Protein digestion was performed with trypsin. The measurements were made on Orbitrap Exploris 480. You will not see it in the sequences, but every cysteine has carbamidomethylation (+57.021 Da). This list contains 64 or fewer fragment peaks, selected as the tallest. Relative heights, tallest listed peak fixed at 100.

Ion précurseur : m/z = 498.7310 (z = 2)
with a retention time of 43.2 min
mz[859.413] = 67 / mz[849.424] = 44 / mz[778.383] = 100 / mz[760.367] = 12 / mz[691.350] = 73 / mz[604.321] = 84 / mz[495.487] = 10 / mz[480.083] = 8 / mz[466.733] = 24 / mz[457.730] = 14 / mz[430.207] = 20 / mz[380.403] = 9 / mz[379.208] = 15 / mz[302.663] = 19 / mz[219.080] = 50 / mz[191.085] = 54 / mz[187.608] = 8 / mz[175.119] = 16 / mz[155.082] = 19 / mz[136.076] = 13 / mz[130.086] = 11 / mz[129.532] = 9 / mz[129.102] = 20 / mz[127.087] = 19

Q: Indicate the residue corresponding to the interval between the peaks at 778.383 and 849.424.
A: The spacing of 71.041 matches alanine (A), whose residue mass is 71.037.

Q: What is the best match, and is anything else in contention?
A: M[Oxidation]ASSPQFGR - 99%

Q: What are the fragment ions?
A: 155.08 (b2-CH4SO) | 175.12 (y1) | 191.09 (a2) | 219.08 (b2) | 302.66 (y5++) | 379.21 (y3) | 430.21 (int. PQFG) | 466.73 (p-CH4SO++) | 604.32 (y5) | 691.35 (y6) | 760.37 (y7-H2O) | 778.38 (y7) | 849.42 (y8)

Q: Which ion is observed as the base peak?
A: The ion at m/z 778.383 is y7, corresponding to the last 7 residues (SSPQFGR), charge 1+.

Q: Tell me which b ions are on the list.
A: b2.

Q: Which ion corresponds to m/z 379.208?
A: m/z 379.208 is labelled y3, which refers to the last 3 residues (FGR), charge 1+.

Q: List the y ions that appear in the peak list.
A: y1, y3, y5, y6, y7 and y8.